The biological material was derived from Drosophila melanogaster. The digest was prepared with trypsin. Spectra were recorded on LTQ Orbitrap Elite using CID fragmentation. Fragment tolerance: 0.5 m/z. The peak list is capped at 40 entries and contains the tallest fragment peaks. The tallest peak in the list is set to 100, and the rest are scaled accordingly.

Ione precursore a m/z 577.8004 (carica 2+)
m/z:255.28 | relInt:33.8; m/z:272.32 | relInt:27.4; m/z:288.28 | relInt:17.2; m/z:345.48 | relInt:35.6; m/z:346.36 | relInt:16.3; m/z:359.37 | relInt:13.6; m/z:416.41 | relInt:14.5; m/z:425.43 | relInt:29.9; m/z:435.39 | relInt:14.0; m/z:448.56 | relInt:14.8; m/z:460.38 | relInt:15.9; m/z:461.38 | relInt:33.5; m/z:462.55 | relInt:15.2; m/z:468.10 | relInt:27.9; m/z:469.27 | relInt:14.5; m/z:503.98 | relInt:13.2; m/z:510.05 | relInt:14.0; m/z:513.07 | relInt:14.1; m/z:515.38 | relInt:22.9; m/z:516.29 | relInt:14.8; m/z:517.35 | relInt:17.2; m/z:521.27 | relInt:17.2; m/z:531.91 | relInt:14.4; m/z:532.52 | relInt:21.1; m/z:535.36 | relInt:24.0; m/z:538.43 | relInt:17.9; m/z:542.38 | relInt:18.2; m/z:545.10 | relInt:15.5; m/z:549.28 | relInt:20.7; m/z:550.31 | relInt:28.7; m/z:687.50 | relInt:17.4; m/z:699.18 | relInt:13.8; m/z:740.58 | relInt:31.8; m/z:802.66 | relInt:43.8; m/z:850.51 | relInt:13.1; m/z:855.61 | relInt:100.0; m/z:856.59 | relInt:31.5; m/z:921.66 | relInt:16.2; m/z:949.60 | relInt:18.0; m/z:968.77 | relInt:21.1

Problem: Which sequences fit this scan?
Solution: WLDSDLHLR (0.99)

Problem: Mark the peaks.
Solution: 272.32 (a2); 288.28 (y2); 425.43 (y3); 538.43 (y4); 740.58 (y6); 855.61 (y7); 856.59 (y7 isotope); 968.77 (y8)